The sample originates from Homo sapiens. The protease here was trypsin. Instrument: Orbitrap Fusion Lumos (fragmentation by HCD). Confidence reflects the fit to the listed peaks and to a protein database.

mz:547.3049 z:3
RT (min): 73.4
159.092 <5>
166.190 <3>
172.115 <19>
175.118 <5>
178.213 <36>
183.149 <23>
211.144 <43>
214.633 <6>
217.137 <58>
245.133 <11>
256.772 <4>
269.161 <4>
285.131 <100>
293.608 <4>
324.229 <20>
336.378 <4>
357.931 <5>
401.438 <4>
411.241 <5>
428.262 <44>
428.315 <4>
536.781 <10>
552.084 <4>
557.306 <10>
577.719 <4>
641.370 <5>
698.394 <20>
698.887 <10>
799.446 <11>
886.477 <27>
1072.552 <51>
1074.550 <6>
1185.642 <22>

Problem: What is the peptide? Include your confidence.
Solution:
1. MLPLIWSK(gg)EPGVR 0.99

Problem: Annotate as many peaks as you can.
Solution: imm. W = 159.092, y(1) = 175.118, internal LP-CO = 183.149, internal LP = 211.144, y(4)^2 = 214.633, a(2) = 217.137, b(2) = 245.133, internal LPL = 324.229, y(4) = 428.262, y(8)^2 = 536.781, y(5) = 557.306, y(11)^2 = 698.394, y(6) = 799.446, y(7) = 886.477, y(8) = 1072.552, y(9) = 1185.642

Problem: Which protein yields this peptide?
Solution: Condensin complex subunit 1 (NCAPD2, Q15021), residues 678 to 690.

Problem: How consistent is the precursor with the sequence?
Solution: Expected m/z 547.3045; deviation +0.8 ppm.

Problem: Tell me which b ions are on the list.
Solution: b2.